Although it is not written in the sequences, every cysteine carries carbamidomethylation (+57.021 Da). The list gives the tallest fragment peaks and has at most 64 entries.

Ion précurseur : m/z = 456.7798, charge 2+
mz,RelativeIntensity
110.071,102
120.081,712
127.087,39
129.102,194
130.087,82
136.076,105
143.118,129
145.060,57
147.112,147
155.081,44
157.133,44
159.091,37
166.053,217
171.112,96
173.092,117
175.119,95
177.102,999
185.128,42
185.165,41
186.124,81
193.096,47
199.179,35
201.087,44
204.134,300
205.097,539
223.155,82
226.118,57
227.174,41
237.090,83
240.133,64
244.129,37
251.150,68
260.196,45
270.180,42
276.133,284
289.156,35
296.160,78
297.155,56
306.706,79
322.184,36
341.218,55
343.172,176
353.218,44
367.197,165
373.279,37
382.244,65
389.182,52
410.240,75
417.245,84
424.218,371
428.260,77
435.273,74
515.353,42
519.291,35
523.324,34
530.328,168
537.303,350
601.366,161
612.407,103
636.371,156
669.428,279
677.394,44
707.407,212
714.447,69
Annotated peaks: {"129.102": "y1-H2O", "130.087": "y1-NH3", "145.060": "b2", "147.112": "y1", "226.118": "b3-H2O", "244.129": "b3", "260.196": "y2", "306.706": "y6 2+", "373.279": "y3", "515.353": "y5", "612.407": "y6", "669.428": "y7"}
Likeliest peptide: SGVGPAALLK, strong
PTMs: none; Calculated monoisotopic mass: 911.5440 Da; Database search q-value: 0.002; Measured neutral mass: 911.545 Da; Residues the ladder does not order: S1-G2

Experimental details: The enzyme used for digestion was trypsin. How were the spectra acquired? On Q Exactive, using HCD.